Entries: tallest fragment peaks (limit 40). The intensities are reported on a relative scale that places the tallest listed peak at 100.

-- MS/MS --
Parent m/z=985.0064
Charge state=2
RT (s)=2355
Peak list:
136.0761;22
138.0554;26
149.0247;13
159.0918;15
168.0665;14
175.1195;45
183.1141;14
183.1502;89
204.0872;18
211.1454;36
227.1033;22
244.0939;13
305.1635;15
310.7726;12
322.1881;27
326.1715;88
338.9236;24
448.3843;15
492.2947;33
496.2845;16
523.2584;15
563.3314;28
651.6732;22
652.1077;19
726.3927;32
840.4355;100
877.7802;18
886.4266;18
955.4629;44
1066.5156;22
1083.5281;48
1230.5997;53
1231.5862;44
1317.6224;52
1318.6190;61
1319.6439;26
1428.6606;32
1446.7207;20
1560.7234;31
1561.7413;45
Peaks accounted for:
y1: 175.12
y2: 322.19
y4: 492.29
y5: 563.33
y6: 726.39
y7: 840.44
y8: 955.46
y9: 1083.53
y10: 1230.60
y11: 1317.62
y13: 1560.72
y2-17: 305.16
y9-17: 1066.52
y12-17: 1428.66
int PL-28: 183.15
int PL: 211.15
int DQ: 244.09
int PLD: 326.17
imm Y: 136.08
y11 M+1: 1318.62
Plausible peptides: {"VVPLDQSFQDNYAGIFR": "near certain"}
Mods: none | Molecular formula: C90H133N23O27 | Precursor mass error: +12.2 ppm | Matched intensity: 68% | Bonds covered: 11 of 16 | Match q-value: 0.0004

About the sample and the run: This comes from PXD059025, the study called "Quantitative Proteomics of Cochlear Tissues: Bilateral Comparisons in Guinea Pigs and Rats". Species in the dataset: Rattus norvegicus and Cavia porcellus. Sample details: run type: fraction series; material: cochlea (whole tissue); health: healthy; extract: SDS-PAGE in-gel trypsin digest; fraction: gel slice 3. The digesting enzyme was trypsin. MS instrument: Q Exactive | fragmentation: HCD.